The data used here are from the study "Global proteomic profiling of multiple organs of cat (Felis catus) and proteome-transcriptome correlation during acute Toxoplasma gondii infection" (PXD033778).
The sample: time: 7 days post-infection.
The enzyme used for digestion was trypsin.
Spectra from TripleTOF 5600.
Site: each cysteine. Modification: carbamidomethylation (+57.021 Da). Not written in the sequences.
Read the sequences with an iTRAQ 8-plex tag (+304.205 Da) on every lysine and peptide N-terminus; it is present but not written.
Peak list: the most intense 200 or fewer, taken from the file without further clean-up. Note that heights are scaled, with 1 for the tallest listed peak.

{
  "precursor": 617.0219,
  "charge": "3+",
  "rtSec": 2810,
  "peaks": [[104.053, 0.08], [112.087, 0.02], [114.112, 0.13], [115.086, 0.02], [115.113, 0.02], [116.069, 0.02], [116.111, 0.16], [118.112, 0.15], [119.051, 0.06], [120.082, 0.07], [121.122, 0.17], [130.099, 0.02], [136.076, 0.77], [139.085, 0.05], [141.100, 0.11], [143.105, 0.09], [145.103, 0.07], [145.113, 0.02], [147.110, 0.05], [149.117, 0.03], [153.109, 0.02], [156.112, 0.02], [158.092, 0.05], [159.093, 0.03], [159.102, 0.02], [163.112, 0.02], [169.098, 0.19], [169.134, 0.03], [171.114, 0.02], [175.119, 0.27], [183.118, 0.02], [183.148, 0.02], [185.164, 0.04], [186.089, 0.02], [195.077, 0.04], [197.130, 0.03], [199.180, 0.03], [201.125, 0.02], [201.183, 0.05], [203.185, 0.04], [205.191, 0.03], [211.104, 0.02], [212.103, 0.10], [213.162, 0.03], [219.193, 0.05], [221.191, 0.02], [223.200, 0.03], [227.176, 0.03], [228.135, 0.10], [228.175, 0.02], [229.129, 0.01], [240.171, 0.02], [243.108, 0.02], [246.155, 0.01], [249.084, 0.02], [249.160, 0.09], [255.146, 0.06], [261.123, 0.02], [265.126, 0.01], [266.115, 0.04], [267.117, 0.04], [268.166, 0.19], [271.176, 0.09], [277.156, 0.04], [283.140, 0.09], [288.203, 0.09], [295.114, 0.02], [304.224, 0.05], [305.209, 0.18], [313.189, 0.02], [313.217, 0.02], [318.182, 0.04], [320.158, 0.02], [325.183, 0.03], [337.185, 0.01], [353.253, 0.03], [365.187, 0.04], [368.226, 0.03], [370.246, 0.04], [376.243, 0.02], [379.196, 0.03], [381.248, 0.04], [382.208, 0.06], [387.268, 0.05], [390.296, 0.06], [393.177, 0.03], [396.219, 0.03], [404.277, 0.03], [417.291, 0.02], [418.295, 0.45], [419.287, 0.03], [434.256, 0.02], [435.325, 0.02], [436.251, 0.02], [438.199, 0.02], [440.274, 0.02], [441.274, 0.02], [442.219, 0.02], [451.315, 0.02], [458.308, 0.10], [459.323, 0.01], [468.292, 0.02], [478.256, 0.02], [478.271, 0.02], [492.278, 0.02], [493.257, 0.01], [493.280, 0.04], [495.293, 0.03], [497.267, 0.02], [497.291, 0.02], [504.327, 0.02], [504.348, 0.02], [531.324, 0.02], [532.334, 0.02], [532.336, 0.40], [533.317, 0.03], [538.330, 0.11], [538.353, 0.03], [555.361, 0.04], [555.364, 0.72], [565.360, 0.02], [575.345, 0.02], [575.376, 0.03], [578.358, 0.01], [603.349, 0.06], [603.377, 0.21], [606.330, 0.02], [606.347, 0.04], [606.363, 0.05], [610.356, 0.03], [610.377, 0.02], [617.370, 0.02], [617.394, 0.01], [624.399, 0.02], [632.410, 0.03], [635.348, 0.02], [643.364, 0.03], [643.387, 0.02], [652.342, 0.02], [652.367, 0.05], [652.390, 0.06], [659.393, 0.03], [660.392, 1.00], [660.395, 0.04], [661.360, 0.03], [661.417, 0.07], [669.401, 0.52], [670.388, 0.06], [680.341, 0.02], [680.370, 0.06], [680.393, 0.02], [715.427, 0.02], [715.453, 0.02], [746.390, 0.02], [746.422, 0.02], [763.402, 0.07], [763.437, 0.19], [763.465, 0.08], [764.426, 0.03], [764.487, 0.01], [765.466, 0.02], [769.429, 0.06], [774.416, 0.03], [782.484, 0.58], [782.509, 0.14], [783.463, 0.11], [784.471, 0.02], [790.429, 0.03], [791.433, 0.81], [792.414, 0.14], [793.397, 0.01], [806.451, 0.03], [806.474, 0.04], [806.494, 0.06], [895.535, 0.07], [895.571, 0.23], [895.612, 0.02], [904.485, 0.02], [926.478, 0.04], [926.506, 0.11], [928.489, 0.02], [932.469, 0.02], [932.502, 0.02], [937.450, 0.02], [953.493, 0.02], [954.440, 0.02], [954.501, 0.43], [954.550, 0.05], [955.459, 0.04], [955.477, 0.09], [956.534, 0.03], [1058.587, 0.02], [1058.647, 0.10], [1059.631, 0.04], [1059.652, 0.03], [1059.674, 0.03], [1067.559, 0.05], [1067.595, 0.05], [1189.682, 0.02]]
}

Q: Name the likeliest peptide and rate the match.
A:
#1 INAGMYILNPAVLR (prob. 99%)

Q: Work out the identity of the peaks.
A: 104.053 is imm. M; 112.087 is imm. R-NH3; 114.112 is tag reporter; 115.113 is tag reporter; 116.111 is tag reporter; 118.112 is tag reporter; 121.122 is tag reporter; 136.076 is imm. Y; 158.092 is y1-NH3; 169.098 is internal-PA; 171.114 is internal-AV; 175.119 is y1; 199.180 is internal-IL-CO; 212.103 is internal-NP; 227.176 is internal-IL; 228.135 is internal-LN; 243.108 is internal-NAG; 249.160 is internal-YI-CO; 268.166 is internal-PAV; 271.176 is y2-NH3; 277.156 is internal-YI; 283.140 is internal-NPA; 288.203 is y2; 370.246 is y3-NH3; 381.248 is internal-PAVL; 382.208 is internal-NPAV; 387.268 is y3; 390.296 is a1; 418.295 is b1; 441.274 is y4-NH3; 458.308 is y4; 504.348 is a2; 532.336 is b2; 538.330 is y5-NH3; 555.361 is y5; 575.376 is a3; 603.377 is b3; 643.364 is b4-NH3; 652.367 is y6-NH3; 660.395 is b4; 669.401 is y6; 765.466 is y7-NH3; 774.416 is b5-NH3; 782.484 is y7; 791.433 is b5; 895.571 is y8; 926.506 is a6; 954.501 is b6; 1058.647 is y9; 1059.652 is y9 isotope; 1067.595 is b7; 1189.682 is y10

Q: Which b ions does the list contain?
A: b1, b2, b3, b4, b5, b6 and b7.

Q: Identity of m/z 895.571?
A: The identity of the m/z 895.571 peak is y8: the last 8 residues (ILNPAVLR), charge 1+.

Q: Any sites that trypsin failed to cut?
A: Count: 0.

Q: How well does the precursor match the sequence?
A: By calculation the m/z is 617.0272, which means an error of -8.6 ppm.